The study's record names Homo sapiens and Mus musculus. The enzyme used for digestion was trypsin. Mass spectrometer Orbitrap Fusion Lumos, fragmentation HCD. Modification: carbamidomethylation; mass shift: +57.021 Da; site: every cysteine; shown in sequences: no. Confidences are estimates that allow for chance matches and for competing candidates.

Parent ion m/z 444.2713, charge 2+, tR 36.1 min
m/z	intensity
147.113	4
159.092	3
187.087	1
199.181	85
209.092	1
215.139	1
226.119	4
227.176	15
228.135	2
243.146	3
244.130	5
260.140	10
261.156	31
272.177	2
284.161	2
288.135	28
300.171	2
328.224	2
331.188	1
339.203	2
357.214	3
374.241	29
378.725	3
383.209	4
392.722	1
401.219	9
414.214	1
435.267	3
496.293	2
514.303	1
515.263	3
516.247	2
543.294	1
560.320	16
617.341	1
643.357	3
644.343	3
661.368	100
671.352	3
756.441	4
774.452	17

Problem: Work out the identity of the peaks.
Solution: 147.11: y1; 159.09: immonium W; 199.18: a2; 215.14: internal IT; 227.18: b2; 228.14: internal LN; 243.15: y2-H2O; 244.13: y2-NH3; 260.14: internal TW-CO; 261.16: y2; 272.18: internal WL-CO; 288.14: internal TW; 300.17: internal WL; 328.22: b3; 331.19: y5++; 357.21: y3-NH3; 374.24: y3; 378.73: y6-H2O++; 383.21: internal ITW-H2O; 401.22: internal ITW; 414.21: internal WLN; 435.27: prec-H2O++; 496.29: b4-H2O; 514.30: b4; 515.26: internal TWLN; 543.29: y4-NH3; 560.32: y4; 643.36: y5-H2O; 644.34: y5-NH3; 661.37: y5; 756.44: y6-H2O; 774.45: y6

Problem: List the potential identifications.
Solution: LITWLNK [very strong]

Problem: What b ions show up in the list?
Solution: b2, b3 and b4.

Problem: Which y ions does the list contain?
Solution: y1, y2, y3, y4, y5 and y6.